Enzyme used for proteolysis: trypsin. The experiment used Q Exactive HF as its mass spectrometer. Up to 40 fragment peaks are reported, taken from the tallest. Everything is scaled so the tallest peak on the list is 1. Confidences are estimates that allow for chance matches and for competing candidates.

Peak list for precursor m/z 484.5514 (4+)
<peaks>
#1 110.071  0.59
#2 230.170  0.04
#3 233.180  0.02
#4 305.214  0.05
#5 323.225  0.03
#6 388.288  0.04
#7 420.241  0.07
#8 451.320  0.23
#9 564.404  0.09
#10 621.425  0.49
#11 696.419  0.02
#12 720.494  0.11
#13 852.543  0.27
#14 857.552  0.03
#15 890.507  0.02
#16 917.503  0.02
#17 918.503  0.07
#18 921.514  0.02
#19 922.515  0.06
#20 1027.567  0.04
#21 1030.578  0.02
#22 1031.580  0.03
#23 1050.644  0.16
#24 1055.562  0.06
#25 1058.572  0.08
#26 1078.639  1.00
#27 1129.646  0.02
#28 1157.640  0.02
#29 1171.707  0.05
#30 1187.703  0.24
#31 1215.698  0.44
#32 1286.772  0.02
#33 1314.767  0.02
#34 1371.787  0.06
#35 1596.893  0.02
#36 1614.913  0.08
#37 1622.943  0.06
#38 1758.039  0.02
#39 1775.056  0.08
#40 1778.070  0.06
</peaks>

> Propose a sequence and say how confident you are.
1. (+304.21)-DK(+304.21)PEHVGLK(+304.21)	0.99

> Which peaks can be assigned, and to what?
imm. H	110.071
intact tag	305.214
b(1)	420.241
y(1)	451.320
y(2)	564.404
y(3)	621.425
y(4)	720.494
b(2)	852.543
y(5)	857.552
a(4)	1050.644
b(4)	1078.639
a(5)	1187.703
b(5)	1215.698
a(6)	1286.772
b(6)	1314.767
b(7)	1371.787

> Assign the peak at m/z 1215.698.
The peak at m/z 1215.698 belongs to b(5), i.e. the first 5 residues (DKPEH), charge 1+.